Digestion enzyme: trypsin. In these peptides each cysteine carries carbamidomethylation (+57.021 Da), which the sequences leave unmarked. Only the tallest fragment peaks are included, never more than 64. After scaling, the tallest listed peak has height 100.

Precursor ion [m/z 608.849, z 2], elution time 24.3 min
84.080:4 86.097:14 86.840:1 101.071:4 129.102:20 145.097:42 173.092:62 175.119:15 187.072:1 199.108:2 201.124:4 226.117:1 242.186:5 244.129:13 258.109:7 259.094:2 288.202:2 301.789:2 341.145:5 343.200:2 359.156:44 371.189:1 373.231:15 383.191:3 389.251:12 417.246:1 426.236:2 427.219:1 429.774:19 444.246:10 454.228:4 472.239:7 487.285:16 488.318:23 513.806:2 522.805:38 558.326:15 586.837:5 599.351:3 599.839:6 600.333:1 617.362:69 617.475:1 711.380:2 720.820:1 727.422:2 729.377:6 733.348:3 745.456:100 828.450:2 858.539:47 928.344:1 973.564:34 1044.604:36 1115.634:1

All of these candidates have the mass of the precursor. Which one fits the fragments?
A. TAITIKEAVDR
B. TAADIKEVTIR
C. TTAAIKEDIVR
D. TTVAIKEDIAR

Pick B, TAADIKEVTIR.

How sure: very high, 99%
Fragment ions:
175.119	y1+
288.202	y2+
389.251	y3+
488.318	y4+
617.362	y5+
745.456	y6+
373.231	y6++
858.539	y7+
429.774	y7++
973.564	y8+
487.285	y8++
1044.604	y9+
522.805	y9++
1115.634	y10+
558.326	y10++
173.092	b2+
244.129	b3+
359.156	b4+
472.239	b5+
600.333	b6+
729.377	b7+
828.450	b8+
599.351	y5-H2O+
226.117	b3-H2O+
341.145	b4-H2O+
454.228	b5-H2O+
145.097	a2+
444.246	a5+
599.839	precursor-H2O++
187.072	AD internal
201.124	VT internal
242.186	IK internal
258.109	AAD internal
371.189	AADI internal
84.080	imm. K-NH3
86.097	imm. L/I